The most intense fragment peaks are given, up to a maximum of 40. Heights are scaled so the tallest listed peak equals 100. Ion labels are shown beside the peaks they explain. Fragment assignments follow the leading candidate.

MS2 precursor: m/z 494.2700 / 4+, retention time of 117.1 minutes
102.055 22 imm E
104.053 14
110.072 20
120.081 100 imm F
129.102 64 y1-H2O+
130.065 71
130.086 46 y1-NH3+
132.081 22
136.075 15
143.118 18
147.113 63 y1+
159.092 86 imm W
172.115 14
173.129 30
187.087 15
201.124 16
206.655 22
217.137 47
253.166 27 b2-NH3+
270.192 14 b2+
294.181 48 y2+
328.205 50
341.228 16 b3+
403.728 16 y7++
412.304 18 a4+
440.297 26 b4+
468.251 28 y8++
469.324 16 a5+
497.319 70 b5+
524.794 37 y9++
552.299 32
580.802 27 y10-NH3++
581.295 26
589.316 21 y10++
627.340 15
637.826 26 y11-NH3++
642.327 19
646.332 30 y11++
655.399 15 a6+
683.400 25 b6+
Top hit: LRAVGWNELEGRDAIFK (prob. 99%)
Modified residues: none
Intensity explained: 65%
From protein: Pterin-4-alpha-carbinolamine dehydratase (PCBD1, P61457)
Taxon: Homo sapiens
Measured neutral mass: 1973.051 Da
Residues the ladder does not order: L1-R2, G11-I15

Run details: The sample was obtained from Homo sapiens. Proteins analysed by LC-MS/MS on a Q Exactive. Sample details: method: Q Exactive, LC-MS/MS. The fragments were produced by HCD.